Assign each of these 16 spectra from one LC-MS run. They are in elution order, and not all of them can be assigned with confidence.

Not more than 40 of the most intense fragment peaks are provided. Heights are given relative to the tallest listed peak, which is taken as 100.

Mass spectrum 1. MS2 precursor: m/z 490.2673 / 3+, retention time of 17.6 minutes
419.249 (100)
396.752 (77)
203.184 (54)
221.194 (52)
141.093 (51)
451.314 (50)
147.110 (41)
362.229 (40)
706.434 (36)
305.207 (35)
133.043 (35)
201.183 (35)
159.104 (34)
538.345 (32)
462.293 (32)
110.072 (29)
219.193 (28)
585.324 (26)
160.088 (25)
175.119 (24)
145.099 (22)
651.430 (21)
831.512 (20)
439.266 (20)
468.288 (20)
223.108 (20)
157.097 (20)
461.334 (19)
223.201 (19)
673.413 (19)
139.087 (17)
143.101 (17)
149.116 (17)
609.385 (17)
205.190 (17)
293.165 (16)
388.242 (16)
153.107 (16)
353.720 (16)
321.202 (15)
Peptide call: unidentified
Neutral mass: 1467.780 Da

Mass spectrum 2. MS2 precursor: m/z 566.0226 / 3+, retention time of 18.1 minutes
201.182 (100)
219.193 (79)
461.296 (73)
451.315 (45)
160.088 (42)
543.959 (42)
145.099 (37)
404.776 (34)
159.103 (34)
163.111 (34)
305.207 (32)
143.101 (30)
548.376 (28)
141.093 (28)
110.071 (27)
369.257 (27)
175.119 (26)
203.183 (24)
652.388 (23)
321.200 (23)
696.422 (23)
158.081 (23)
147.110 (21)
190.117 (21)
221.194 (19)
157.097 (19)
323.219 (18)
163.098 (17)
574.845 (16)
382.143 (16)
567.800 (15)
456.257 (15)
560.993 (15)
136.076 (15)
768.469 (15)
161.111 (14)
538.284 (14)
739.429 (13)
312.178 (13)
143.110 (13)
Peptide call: (+304.21)-K(+304.21)APENPK(+304.21), probability 55%; else something else, probability 45%
Neutral mass: 1695.046 Da
Peaks accounted for: 369.257: b1^2; 404.776: b2^2; 451.315: y1; 574.845: b5^2

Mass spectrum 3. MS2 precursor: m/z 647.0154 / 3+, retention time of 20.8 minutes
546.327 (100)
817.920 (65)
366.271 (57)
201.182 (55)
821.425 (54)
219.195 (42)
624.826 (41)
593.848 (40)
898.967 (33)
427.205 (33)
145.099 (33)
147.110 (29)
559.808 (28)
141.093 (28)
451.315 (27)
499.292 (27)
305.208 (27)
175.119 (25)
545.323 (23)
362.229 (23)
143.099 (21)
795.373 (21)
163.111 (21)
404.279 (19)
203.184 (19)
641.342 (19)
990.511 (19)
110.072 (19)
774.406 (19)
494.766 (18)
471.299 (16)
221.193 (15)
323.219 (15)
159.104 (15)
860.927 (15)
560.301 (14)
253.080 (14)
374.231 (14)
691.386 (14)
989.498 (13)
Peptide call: (+304.21)-SGIESPSRPPPPGGSGR, probability 60%; else something else, probability 40%
Neutral mass: 1938.024 Da
Peaks accounted for: 175.119: y1; 559.808: b8^2; 624.826: y13^2; 641.342: prec-17^3; 691.386: b4; 774.406: y16^2; 821.425: y9

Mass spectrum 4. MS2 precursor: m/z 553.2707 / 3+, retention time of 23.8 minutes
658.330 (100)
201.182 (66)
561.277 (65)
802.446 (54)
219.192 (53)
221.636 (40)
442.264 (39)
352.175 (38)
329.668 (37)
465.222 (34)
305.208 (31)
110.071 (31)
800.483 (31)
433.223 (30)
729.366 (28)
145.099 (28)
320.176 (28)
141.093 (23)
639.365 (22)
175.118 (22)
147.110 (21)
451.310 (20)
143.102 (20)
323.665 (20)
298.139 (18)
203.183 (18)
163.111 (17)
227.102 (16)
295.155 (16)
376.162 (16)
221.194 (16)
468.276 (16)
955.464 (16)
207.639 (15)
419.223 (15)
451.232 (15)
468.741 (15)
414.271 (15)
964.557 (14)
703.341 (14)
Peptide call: (+304.21)-HM(+15.99)GGPEAPPAW(+31.99)R, probability 90%
Intensity explained: 53% | Cleavages seen: 8 of 11 | Neutral mass: 1656.790 Da
Peaks accounted for: 110.071: imm H; 175.118: y1; 221.636: b1^2; 227.102: int. PE; 295.155: b2^2; 298.139: int. PEA; 305.208: cleaved tag; 323.665: b3^2; 329.668: y5^2; 352.175: b4^2; 376.162: y2-17; 414.271: a1; 442.264: b1; 465.222: b6^2; 561.277: y4; 658.330: y5; 703.341: b4; 729.366: y6; 955.464: y8

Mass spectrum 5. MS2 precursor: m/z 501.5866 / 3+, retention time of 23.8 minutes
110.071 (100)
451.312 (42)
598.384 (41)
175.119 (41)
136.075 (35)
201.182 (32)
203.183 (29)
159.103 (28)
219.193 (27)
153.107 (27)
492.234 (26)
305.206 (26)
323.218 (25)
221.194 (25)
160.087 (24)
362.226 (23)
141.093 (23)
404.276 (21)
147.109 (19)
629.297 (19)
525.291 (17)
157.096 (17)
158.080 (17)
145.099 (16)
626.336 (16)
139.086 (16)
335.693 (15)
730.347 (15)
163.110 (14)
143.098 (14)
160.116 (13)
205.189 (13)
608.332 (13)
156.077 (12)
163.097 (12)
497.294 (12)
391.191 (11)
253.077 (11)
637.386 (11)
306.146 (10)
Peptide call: (+304.21)-GYTFTHTSER, probability 99%
Intensity explained: 37% | Cleavages seen: 8 of 9 | Neutral mass: 1501.738 Da
Peaks accounted for: 110.071: imm H; 136.075: imm Y; 175.119: y1; 306.146: y5-18^2; 362.226: b1; 391.191: y3; 492.234: y4; 497.294: a2; 525.291: b2; 608.332: b3-18; 626.336: b3; 629.297: y5; 730.347: y6

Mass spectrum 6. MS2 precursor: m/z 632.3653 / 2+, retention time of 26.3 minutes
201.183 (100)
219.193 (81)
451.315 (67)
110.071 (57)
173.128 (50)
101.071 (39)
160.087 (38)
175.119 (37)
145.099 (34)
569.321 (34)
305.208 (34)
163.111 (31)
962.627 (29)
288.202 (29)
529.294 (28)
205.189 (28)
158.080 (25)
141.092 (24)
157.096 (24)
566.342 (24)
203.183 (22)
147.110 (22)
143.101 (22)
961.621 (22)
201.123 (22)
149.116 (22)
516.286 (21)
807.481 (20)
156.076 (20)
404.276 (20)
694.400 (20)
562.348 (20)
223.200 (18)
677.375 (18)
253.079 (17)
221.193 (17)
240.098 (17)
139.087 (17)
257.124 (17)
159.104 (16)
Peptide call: SLQQLQDK(+304.21), probability 99%
Intensity explained: 24% | Cleavages seen: 5 of 7 | Neutral mass: 1262.716 Da
Peaks accounted for: 101.071: imm Q; 173.128: a2; 201.123: b2; 305.208: cleaved tag; 451.315: y1; 566.342: y2; 677.375: y3-17; 694.400: y3; 807.481: y4

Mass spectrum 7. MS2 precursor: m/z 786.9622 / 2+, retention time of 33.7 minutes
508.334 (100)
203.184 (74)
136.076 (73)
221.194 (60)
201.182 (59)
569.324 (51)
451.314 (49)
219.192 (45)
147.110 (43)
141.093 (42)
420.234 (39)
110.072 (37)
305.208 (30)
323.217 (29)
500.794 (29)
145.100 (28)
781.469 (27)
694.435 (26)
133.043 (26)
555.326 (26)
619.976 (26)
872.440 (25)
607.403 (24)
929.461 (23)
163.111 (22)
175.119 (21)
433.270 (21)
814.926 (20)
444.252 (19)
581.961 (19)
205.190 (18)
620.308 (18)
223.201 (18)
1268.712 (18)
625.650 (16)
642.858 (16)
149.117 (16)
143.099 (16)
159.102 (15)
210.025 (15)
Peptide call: (+304.21)-QTAQFLEK(+304.21), probability 20%; else (+304.21)-QLAAM(+15.99)MK(+304.21)R, probability 5%; else something else, probability 75%
Neutral mass: 1571.910 Da
Peaks accounted for (top candidate): 433.270: b1; 451.314: y1

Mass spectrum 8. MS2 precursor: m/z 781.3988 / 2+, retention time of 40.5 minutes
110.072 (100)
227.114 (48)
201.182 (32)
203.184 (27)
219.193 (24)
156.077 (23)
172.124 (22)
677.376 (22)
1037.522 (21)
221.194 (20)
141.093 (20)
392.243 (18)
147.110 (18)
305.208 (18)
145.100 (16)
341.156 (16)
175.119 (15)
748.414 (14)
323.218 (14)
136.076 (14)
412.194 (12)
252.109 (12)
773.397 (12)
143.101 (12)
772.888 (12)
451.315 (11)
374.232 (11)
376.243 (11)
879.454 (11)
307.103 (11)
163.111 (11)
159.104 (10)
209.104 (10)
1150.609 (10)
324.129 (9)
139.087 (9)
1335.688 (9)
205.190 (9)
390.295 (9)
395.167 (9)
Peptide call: (+304.21)-SLGDAMTGIANHA, probability 99%
Intensity explained: 48% | Cleavages seen: 8 of 12 | Neutral mass: 1560.783 Da
Peaks accounted for: 110.072: imm H; 209.104: y2-18; 227.114: y2; 252.109: int. NH; 324.129: y3-17; 341.156: y3; 392.243: b1; 395.167: y4-17; 412.194: y4; 677.376: b4; 748.414: b5; 772.888: prec-17^2; 773.397: prec-17^2 13C; 879.454: b6; 1037.522: b8; 1150.609: b9; 1335.688: b11

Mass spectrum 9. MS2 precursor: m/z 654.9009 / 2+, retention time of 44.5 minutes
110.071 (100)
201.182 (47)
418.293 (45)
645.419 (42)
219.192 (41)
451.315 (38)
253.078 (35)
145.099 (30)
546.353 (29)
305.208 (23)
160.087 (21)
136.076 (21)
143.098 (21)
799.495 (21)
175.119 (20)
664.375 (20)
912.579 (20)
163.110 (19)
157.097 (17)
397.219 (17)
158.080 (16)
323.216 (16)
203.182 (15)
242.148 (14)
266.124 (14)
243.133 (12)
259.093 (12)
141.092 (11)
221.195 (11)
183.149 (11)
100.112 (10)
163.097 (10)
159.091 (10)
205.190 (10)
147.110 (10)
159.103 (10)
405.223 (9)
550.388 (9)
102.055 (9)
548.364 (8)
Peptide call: (+304.21)-IGAVPGIHQL, probability 99%
Intensity explained: 39% | Cleavages seen: 5 of 9 | Neutral mass: 1307.787 Da
Peaks accounted for: 110.071: imm H; 242.148: y2-18; 243.133: y2-17; 397.219: y3; 405.223: int. PGIH; 418.293: b1; 546.353: b3; 645.419: b4; 664.375: y6; 799.495: b6; 912.579: b7

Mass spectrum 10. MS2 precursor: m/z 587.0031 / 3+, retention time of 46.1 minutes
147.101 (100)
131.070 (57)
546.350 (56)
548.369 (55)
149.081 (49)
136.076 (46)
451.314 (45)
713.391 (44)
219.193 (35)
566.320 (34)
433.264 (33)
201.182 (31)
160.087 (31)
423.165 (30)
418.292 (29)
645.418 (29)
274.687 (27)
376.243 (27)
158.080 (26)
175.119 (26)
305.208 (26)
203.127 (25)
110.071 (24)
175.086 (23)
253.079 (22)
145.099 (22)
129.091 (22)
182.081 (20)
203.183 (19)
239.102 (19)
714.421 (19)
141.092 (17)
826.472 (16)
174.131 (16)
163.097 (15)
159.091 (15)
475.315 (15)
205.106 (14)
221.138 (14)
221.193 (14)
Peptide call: (+304.21)-FNFLAQGEPK(+304.21), probability 99%
Intensity explained: 19% | Cleavages seen: 5 of 9 | Neutral mass: 1757.987 Da
Peaks accounted for: 274.687: y2^2; 451.314: y1; 548.369: y2; 566.320: b2; 713.391: b3; 826.472: b4

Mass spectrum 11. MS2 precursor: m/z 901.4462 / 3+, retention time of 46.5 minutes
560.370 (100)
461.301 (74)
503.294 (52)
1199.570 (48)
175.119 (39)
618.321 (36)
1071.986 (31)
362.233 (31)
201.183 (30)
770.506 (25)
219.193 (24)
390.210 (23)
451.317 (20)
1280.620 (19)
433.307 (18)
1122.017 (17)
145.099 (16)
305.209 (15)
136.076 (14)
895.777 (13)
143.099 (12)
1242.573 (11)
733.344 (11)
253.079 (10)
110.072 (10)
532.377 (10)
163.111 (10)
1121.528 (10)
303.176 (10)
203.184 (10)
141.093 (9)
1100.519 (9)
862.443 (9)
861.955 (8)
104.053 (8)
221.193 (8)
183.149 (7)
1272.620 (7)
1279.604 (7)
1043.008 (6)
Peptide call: (+304.21)-GVVPLMGSEGESTTQGLDDLSQR and a sodium ion in place of a proton (+21.982 Da), position not fixed by the fragments, probability 40%; else something else, probability 60%
Neutral mass: 2701.317 Da
Peaks accounted for: 104.053: imm M; 175.119: y1; 303.176: y2; 362.233: b1; 390.210: y3; 433.307: a2; 461.301: b2; 503.294: y4; 532.377: a3; 560.370: b3; 618.321: y5; 733.344: y6; 770.506: b5; 895.777: prec-17^3; 1071.986: y20^2; 1121.528: y21^2

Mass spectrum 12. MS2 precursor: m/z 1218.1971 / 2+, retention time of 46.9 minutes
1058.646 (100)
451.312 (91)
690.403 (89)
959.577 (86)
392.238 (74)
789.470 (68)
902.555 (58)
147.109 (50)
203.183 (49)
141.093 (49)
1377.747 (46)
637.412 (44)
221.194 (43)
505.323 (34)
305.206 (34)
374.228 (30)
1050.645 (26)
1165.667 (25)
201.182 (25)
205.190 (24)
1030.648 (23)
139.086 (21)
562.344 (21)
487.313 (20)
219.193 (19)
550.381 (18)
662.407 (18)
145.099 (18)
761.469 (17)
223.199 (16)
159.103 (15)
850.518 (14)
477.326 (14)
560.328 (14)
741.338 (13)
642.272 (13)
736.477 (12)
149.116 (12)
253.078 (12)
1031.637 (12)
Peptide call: (+304.21)-SIGQVLGVPDN(+0.98)TVNVSVK(+304.21), probability 98%
Intensity explained: 65% | Cleavages seen: 15 of 17 | Neutral mass: 2434.380 Da
Peaks accounted for: 392.238: b1; 451.312: y1; 477.326: a2; 487.313: b2-18; 505.323: b2; 550.381: y2; 562.344: b3; 637.412: y3; 642.272: int. PDN(+0.98)TVN; 662.407: a4; 690.403: b4; 736.477: y4; 789.470: b5; 850.518: y5; 902.555: b6; 959.577: b7; 1030.648: a8; 1050.645: y7; 1058.646: b8; 1165.667: y8; 1377.747: y10

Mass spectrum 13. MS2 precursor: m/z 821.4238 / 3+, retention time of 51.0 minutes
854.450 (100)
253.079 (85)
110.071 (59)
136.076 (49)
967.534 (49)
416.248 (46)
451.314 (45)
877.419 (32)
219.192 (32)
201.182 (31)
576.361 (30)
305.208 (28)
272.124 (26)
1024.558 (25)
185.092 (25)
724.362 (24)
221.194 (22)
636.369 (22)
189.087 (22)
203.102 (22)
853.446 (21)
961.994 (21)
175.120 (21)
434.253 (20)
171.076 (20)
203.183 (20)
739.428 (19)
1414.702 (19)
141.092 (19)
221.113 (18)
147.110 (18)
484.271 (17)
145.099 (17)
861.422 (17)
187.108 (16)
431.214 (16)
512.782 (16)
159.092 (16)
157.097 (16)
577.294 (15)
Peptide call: (+304.21)-EGQEEVASVLLEHGASLTSTT, probability 45%; else something else, probability 55%
Neutral mass: 2461.250 Da
Peaks accounted for: 110.071: imm H; 203.102: y2-18; 221.113: y2; 434.253: b1; 854.450: b13-18^2; 877.419: b5; 961.994: b16-18^2

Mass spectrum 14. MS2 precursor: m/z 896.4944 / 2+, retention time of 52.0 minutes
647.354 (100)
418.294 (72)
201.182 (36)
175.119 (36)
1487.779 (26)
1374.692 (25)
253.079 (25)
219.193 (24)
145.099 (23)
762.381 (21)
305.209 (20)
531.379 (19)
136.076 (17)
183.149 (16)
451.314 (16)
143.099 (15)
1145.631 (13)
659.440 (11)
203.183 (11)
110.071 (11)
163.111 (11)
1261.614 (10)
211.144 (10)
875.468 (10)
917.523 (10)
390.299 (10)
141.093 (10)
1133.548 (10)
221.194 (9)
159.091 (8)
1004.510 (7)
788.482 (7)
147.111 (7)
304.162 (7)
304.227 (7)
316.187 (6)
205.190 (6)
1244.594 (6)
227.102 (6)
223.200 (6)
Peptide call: (+304.21)-LLQEELN(+0.98)MLVER, probability 99%
Intensity explained: 54% | Cleavages seen: 9 of 11 | Neutral mass: 1790.974 Da
Peaks accounted for: 175.119: y1; 304.162: y2; 390.299: a1; 418.294: b1; 531.379: b2; 647.354: y5; 659.440: b3; 762.381: y6; 788.482: b4; 875.468: y7; 917.523: b5; 1004.510: y8; 1133.548: y9; 1145.631: b7; 1244.594: y10-17; 1261.614: y10; 1374.692: y11

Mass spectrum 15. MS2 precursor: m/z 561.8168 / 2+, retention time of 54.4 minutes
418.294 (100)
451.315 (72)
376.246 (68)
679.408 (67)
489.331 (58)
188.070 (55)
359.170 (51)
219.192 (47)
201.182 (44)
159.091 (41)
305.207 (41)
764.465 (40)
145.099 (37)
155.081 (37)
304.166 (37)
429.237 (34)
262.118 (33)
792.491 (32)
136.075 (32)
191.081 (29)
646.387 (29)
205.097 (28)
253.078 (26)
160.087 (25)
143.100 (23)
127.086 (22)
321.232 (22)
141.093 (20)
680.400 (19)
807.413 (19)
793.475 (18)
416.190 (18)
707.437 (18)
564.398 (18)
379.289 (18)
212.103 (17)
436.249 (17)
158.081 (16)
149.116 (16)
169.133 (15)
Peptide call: (+304.21)-ALAFGPGW, probability 99%
Intensity explained: 27% | Cleavages seen: 6 of 7 | Neutral mass: 1121.619 Da
Peaks accounted for: 159.091: imm W; 205.097: y1; 212.103: int. GPG; 262.118: y2; 359.170: y3; 376.246: b1; 416.190: y4; 489.331: b2; 707.437: b4; 764.465: b5

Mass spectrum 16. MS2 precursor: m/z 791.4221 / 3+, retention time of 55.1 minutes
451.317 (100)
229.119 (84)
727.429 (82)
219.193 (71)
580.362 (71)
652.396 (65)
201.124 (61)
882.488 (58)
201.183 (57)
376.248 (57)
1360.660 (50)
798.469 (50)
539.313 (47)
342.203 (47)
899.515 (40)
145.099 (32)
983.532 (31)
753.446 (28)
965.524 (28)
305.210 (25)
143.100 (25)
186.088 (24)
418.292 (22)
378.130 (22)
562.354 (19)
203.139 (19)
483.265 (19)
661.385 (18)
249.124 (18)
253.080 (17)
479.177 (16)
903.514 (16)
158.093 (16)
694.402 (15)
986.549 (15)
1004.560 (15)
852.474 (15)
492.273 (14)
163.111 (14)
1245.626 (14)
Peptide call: (+304.21)-AYLTETFDDLTAFEK(+304.21), probability 99%
Intensity explained: 67% | Cleavages seen: 13 of 14 | Neutral mass: 2371.244 Da
Peaks accounted for: 201.124: int. DL-28; 229.119: int. DL; 249.124: int. TF; 305.210: cleaved tag; 376.248: b1; 378.130: int. FDD; 451.317: y1; 479.177: int. TFDD; 539.313: b2; 562.354: y2-18; 580.362: y2; 652.396: b3; 727.429: y3; 753.446: b4; 798.469: y4; 882.488: b5; 899.515: y5; 965.524: b6-18; 983.532: b6; 1245.626: b8; 1360.660: b9

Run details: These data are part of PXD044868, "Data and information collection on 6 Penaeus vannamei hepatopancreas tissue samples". Source organism: Penaeus vannamei. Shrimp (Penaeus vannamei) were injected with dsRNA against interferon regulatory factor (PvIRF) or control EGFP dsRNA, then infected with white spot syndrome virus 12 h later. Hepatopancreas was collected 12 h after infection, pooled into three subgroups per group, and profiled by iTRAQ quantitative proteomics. Recorded for this sample: material: hepatopancreas; treatment: white spot syndrome virus infection; time: 12 h post infection. The sample was digested using trypsin. The mass spectrometer used for acquisition was Q Exactive HF.